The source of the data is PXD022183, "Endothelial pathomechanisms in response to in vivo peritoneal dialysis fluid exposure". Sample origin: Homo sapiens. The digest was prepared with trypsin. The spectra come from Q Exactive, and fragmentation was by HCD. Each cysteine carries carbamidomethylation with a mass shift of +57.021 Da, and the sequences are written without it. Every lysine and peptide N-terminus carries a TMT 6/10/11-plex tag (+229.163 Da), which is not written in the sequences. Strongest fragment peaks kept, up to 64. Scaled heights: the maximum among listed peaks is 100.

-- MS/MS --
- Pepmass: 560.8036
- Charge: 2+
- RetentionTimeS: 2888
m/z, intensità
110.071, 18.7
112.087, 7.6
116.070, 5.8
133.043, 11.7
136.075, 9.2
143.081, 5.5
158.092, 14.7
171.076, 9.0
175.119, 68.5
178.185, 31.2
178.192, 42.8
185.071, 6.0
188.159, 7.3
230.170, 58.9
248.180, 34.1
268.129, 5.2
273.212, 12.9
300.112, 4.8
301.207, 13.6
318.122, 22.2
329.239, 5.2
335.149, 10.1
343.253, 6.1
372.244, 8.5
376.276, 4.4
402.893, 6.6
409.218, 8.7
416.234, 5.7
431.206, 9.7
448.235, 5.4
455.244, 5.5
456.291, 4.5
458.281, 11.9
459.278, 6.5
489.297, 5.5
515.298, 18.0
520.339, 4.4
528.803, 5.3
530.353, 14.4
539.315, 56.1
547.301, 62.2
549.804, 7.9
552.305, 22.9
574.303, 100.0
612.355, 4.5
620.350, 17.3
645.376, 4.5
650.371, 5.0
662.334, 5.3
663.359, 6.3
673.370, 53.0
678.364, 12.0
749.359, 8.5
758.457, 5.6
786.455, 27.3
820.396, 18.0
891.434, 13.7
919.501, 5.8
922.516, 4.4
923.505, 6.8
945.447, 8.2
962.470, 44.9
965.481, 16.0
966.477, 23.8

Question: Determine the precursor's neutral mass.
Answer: The value is 1119.593 Da, the product of (m/z − 1.00728) and 2.

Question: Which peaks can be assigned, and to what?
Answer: 175.119: y1 +R; 335.149: y2 +C; 448.235: y3 +L; 547.301: y4 +V; 662.334: y5 +D; 749.359: y6 +S; 820.396: y7 +A; 301.207: b1 +A; 372.244: b2 +A; 459.278: b3 +S; 574.303: b4 +D; 673.370: b5 +V; 786.455: b6 +L; 158.092: y1-NH3; 318.122: y2-NH3; 431.206: y3-NH3; 273.212: a1; 645.376: a5; 758.457: a6; 112.087: R-NH3 immonium; 133.043: C(cam) immonium; 230.170: tag ion

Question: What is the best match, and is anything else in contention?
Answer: AASDVLCR (99%)

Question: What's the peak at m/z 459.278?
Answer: m/z 459.278 is identified as b3, representing the first 3 residues (AAS), charge 1+.